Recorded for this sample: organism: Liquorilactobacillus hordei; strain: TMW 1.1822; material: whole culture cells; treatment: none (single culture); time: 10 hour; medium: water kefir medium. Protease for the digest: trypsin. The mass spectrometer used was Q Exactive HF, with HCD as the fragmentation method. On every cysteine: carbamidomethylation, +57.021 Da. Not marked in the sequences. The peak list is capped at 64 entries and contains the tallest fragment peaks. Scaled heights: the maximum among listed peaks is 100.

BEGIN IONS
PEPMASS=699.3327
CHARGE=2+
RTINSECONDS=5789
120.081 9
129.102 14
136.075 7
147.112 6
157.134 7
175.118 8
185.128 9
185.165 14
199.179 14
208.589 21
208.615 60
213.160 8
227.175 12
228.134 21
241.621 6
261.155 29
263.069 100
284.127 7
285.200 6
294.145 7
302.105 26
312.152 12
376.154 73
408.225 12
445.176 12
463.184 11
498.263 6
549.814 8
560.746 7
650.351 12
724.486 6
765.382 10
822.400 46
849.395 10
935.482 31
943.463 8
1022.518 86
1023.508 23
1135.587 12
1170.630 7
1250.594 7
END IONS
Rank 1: M(+15.99)DISLGDELFNK
Match confidence: 99%
Also possible: n/a
Mods: oxidation on M1; Chemical formula: C60H96N14O22S; Monoisotopic mass: 1396.6544 Da; Precursor mass error: -2.6 ppm; Backbone bonds with an ion: 9 of 11; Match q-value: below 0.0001; From protein: ASCH protein (BSQ49_04185, A0A3Q8CYC8); Precursor neutral mass: 1396.651 Da
Fragment ions: b2 263.069; y9 1022.518; b3 376.154; y7 822.400; y8 935.482; y2 261.155; y1-H2O 129.102; b4-H2O 445.176; y5 650.351; y3 408.225; y10 1135.587; b3-CH4SO 312.152; b4 463.184; y6 765.382; F immonium 120.081; y1 147.112